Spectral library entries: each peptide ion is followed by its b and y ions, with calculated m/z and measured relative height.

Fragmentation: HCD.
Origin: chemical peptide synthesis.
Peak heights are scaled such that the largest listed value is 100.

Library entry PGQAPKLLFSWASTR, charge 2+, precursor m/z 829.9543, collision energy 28
175.119	7	y1
283.140	41	b3
354.177	56	b4
363.199	4	y3
434.236	4	y4
451.230	4	b5
579.325	7	b6
604.843	2	y10++
620.315	4	y5
653.369	19	y11++
688.888	13	y12++
692.409	10	b7
707.347	13	y6
752.917	13	y13++
781.428	23	y14++
805.493	11	b8
854.416	27	y7
952.561	5	b9
967.500	26	y8
1080.584	23	y9
1208.679	6	y10
1296.710	2	b12
1305.731	100	y11
1376.769	15	y12
1484.790	2	b14

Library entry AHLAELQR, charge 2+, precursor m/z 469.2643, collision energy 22
175.119	3	y1
209.103	77	b2
303.178	1	y2
322.187	35	b3
393.224	5	b4
416.262	6	y3
433.746	27	y7++
522.267	4	b5
545.304	9	y4
616.341	53	y5
729.425	100	y6
763.410	2	b7

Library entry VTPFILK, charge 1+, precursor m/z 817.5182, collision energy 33
147.113	7	y1
201.123	4	b2
260.197	17	y2
298.176	3	b3
373.281	19	y3
445.245	25	b4
520.349	4	y4
558.329	21	b5
617.402	100	y5
671.413	8	b6
718.450	10	y6

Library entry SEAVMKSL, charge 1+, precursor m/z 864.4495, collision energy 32
217.082	23	b2
288.119	100	b3
347.229	31	y3
387.187	62	b4
478.269	20	y4
518.228	10	b5
577.338	4	y5
646.323	3	b6
648.375	7	y6
733.355	21	b7

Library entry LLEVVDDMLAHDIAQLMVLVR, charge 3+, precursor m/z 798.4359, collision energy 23
175.119	11	y1
227.175	47	b2
274.187	5	y2
356.218	21	b3
387.271	6	y3
429.765	4	y7++
455.286	20	b4
486.340	18	y4
617.380	21	y5
676.332	6	b12++
683.387	7	y12++
730.464	14	y6
732.874	5	b13++
832.422	21	b15++
858.523	6	y7
888.964	19	b16++
920.476	39	y16++
929.560	15	y8
970.011	44	y17++
1004.018	6	b18++
1019.545	41	y18++
1084.066	100	y19++
1140.608	6	y20++

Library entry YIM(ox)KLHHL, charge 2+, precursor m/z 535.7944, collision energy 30
132.102	13	y1
269.161	99	y2
277.155	52	b2
397.721	74	y6++
406.220	29	y3
424.190	24	b3
454.263	62	y7++
470.247	45	b7++
519.304	23	y4
647.399	43	y5
794.434	100	y6
802.428	36	b6

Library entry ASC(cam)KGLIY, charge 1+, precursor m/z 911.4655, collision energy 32
159.076	2	b2
295.165	2	y2
319.107	19	b3
447.202	16	b4
504.223	59	b5
593.366	17	y5
617.308	100	b6
730.392	53	b7
753.396	3	y6

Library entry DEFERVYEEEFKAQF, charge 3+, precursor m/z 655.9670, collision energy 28
166.086	51	y1
245.077	63	b2
247.142	2	y4++
294.145	5	y2
320.676	2	y5++
339.148	5	b5++
365.182	5	y3
388.682	6	b6++
392.145	13	b3
470.214	5	b7++
493.277	13	y4
534.735	10	b8++
595.772	2	y9++
599.257	6	b9++
640.345	32	y5
663.778	3	b10++
677.289	15	b5
723.357	13	y11++
769.388	20	y6
776.357	28	b6
787.878	29	y12++
836.878	10	b13++
861.412	100	y13++
898.430	22	y7
900.907	17	b14++
925.933	4	y14++
939.421	17	b7
1027.473	9	y8
1068.463	18	b8
1190.536	3	y9
1197.506	8	b9
1326.548	6	b10
1473.617	4	b11

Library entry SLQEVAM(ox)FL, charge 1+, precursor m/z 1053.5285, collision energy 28
201.123	8	b2
279.170	12	y2
329.182	29	b3
426.206	32	y3
458.225	100	b4
497.243	21	y4
557.293	48	b5
596.311	14	y5
628.330	58	b6
725.354	6	y6
775.365	40	b7
853.412	6	y7
922.434	22	b8

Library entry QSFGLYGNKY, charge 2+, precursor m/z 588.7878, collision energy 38
182.081	30	y1
216.098	42	b2
310.176	100	y2
363.166	14	b3
424.219	25	y3
481.241	94	y4
498.251	12	b9++
644.304	99	y5
757.388	16	y6
814.409	51	y7
961.478	25	y8
1048.510	13	y9

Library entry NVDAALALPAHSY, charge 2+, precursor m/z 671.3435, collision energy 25
214.119	40	b2
329.146	24	b3
400.183	22	b4
406.172	12	y3
471.220	32	b5
477.209	2	y4
574.262	100	y5
584.304	19	b6
655.341	22	b7
687.346	41	y6
758.383	50	y7
768.425	10	b8
871.467	38	y8
942.504	25	y9
1013.541	11	y10
1128.568	43	y11

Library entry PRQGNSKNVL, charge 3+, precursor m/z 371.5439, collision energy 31
132.102	95	y1
254.161	77	b2
384.709	50	b7++
439.241	43	b4
441.731	100	b8++
553.284	62	b5
640.316	59	b6
768.411	52	b7

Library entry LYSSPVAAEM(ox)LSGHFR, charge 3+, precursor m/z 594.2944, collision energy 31
175.119	12	y1
277.155	49	b2
302.154	2	y5++
322.187	14	y2
358.696	2	y6++
364.187	8	b3
432.213	3	y7++
451.219	2	b4
459.246	8	y3
496.735	4	y8++
516.268	26	y4
532.253	8	y9++
567.772	30	y10++
603.300	43	y5
617.306	7	y11++
665.832	100	y12++
709.348	16	y13++
716.384	26	y6
718.377	2	b7
752.864	20	y14++
834.396	5	y15++
863.419	19	y7
992.462	25	y8
1063.499	30	y9
1065.492	5	b10
1134.536	41	y10
1233.604	7	y11
1330.657	5	y12

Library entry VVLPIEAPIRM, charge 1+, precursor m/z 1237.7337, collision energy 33
199.144	14	b2
409.281	11	b4
516.296	17	y4
587.333	100	y5
716.376	7	y6
722.445	8	b7
926.513	10	y8
1088.683	14	b10